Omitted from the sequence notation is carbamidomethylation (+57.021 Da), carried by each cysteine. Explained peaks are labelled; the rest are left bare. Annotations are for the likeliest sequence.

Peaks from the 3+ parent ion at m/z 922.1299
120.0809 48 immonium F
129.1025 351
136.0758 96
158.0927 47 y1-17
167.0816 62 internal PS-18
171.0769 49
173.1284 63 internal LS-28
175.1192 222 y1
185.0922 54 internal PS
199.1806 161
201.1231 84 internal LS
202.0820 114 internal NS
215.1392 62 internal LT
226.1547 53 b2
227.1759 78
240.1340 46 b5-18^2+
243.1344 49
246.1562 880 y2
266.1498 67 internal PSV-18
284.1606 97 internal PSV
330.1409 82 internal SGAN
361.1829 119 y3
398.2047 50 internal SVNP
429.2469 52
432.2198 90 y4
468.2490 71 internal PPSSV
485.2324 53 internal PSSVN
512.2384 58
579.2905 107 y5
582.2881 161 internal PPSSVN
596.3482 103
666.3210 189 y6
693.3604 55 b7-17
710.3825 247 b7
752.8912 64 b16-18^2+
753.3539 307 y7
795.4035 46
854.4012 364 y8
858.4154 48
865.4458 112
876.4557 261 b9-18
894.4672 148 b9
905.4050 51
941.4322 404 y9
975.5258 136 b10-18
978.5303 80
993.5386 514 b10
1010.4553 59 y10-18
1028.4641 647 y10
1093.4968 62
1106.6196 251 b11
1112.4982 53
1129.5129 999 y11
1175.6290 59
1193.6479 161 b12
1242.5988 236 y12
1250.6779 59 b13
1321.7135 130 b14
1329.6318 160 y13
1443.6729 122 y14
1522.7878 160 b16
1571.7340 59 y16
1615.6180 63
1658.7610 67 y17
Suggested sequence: KPPSSVNPSVLSGANSLTSSTSSFADAR
Chance of being right: 0.99
PTMs: none | Molecular formula: C116H190N34O44 | Calculated mass: 2763.3675 Da | Mass error: +0.1 ppm | Bond coverage: 21 of 27 | Measured neutral mass: 2763.368 Da

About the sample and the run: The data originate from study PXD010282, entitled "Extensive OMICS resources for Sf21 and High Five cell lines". Species in the dataset: Spodoptera frugiperda and Trichoplusia ni. The sample: strain: Sf21; material: cells; extract: tryptic peptides, high pH reversed-phase prefractionated; method: MaxQuant Andromeda peak list, HCD FTMS. The protein sample was treated with trypsin for digestion. The peak lists were processed by MaxQuant, which moves fragments of known charge to their 1+ m/z.